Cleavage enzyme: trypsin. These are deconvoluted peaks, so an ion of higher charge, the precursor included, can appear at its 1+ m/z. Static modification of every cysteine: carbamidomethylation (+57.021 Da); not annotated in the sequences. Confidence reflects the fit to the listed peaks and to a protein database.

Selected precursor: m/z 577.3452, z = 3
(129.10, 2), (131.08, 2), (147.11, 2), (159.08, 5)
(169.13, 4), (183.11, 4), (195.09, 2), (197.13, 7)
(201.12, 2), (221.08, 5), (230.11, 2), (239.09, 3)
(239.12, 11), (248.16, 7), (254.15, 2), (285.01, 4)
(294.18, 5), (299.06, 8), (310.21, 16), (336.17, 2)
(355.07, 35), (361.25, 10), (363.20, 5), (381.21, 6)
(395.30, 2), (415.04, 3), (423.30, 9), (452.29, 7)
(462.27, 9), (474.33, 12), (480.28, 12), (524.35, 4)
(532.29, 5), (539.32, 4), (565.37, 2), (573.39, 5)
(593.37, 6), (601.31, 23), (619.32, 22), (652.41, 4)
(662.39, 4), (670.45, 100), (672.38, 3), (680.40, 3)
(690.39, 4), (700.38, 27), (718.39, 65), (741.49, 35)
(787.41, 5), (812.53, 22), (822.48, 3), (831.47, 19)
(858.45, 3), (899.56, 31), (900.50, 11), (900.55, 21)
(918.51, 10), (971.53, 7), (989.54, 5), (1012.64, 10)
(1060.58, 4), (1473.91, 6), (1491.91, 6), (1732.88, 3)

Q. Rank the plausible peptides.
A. THPPVSVLSAAPVLITK
P(correct): 0.99
Lower-ranked matches: none found

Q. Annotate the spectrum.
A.
129.10  y1-H2O
131.08  internal SA-CO
147.11  y1
159.08  internal SA
169.13  internal PV-CO
183.11  internal LS-H2O
197.13  internal PV
201.12  internal LS
230.11  internal SAA
239.12  b2
248.16  y2
294.18  internal PPV
310.21  internal PVL
336.17  b3
361.25  y3
423.30  internal PVLI
474.33  y4
480.28  internal PPVSV
524.35  internal PVLIT
532.29  b5
573.39  y5
593.37  internal PPVSVL
601.31  b6-H2O
619.32  b6
670.45  y6
690.39  a7
700.38  b7-H2O
718.39  b7
741.49  y7
812.53  y8
831.47  b8
899.56  y9
900.50  b9-H2O
918.51  b9
971.53  b10-H2O
989.54  b10
1012.64  y10
1060.58  b11
1473.91  y15-H2O
1491.91  y15

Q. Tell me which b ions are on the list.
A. b2, b3, b5, b6, b7, b8, b9, b10 and b11.

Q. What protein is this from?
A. WW domain-binding protein 11 (LOC113499707, A0A7E5W702, Trichoplusia ni), residues 444 to 460.

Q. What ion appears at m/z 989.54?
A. The peak at m/z 989.54 belongs to b10, i.e. the first 10 residues (THPPVSVLSA), charge 1+.

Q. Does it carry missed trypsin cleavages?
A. There are none.